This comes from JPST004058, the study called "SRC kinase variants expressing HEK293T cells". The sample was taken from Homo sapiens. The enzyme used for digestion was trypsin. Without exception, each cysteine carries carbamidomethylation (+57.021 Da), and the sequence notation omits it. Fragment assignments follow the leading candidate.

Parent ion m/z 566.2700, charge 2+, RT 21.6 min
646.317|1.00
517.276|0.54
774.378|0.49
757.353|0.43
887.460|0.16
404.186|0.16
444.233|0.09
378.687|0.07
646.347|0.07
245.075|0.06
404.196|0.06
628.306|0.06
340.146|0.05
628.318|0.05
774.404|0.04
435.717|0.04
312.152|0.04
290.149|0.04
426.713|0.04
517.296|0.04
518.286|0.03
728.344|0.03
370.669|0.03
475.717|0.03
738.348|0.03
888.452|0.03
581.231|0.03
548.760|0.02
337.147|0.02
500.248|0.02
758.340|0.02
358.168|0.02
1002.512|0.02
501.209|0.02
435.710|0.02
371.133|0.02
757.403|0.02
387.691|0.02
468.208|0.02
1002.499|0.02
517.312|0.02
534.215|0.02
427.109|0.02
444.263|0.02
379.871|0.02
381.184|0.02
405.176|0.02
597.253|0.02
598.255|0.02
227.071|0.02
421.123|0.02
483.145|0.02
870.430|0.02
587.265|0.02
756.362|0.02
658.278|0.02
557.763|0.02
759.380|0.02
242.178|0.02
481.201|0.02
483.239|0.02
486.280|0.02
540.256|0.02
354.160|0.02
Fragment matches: 290.149 (y2 +DR); 404.186 (y3 +N); 517.276 (y4 +L); 646.317 (y5 +E); 774.378 (y6 +Q); 387.691 (y6^2+); 887.460 (y7 +L); 444.233 (y7^2+); 1002.499 (y8 +D); 245.075 (b2 +ED); 358.168 (b3 +L); 728.344 (b6 +QEL); 500.248 (y4-NH3); 628.306 (y5-H2O); 756.362 (y6-H2O); 757.353 (y6-NH3); 378.687 (y6-H2O^2+); 870.430 (y7-NH3); 435.717 (y7-NH3^2+); 340.146 (b3-H2O); 468.208 (b4-H2O); 597.253 (b5-H2O); 557.763 (p-NH3^2+)
Top hit: EDLQELNDR
Est. probability: 99%
Other contenders: none
PTMs: none
Formula: C45H74N14O20
Error: +4.5 ppm
Intensity explained: 76%
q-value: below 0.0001
Protein match: Prelamin-A/C (LMNA, P02545)
Protein's organism: Homo sapiens